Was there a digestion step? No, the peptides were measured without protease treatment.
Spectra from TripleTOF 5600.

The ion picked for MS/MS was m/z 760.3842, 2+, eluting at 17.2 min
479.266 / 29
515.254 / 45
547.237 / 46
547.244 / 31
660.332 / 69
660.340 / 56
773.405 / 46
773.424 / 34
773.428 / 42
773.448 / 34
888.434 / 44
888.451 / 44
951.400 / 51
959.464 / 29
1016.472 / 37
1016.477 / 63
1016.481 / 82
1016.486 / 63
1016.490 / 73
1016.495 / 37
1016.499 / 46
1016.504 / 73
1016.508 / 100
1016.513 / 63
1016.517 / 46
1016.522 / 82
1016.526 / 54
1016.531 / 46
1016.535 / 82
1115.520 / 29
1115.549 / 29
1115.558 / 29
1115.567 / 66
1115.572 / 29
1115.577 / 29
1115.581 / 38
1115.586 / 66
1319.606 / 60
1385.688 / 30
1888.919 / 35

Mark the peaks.
y6 = 660.33 | y11 = 1115.57 | y10 = 1016.50 | y8 = 888.43 | y7 = 773.42 | y5 = 547.24 | y9 = 959.46

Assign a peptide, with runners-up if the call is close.
VGTM(ox)VGADILAGRED
Confidence: 99%

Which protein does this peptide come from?
Solute carrier family 35 member F2 (SLC35F2, Q8IXU6), residues 175 to 189.

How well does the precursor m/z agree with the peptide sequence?
Calculated m/z 760.3747 implies an error of +12.5 ppm.